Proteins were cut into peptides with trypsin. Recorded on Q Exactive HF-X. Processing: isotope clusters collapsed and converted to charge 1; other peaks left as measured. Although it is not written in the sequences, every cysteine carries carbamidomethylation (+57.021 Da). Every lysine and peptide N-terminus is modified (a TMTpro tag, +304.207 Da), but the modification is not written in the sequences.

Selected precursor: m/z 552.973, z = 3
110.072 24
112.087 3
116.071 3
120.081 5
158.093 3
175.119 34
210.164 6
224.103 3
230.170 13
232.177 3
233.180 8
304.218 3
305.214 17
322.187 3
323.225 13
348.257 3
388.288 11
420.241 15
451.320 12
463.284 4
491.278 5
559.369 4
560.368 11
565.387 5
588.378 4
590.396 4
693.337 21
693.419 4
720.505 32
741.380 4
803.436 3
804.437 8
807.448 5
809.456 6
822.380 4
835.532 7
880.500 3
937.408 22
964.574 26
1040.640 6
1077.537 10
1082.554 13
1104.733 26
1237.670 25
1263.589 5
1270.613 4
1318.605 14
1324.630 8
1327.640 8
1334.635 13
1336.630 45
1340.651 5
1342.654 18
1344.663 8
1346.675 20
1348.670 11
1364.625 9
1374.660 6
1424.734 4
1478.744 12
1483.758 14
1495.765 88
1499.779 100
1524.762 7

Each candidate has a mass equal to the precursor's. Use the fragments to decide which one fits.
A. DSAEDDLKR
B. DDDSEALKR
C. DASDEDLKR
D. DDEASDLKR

Chosen: C (DASDEDLKR). Matched b and y fragment ions: 8 for A, 6 for B, 10 for C and 8 for D.

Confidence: 0.99
Fragment assignments:
| m/z | ion |
|---|---|
| 175.12 | y1 |
| 720.51 | y3 |
| 835.53 | y4 |
| 964.57 | y5 |
| 1237.67 | y8 |
| 420.24 | b1 |
| 491.28 | b2 |
| 693.34 | b4 |
| 822.38 | b5 |
| 937.41 | b6 |
| 158.09 | y1-NH3 |
| 590.40 | y2-NH3 |
| 463.28 | a2 |
| 112.09 | R-NH3 immonium |
| 305.21 | cleaved tag |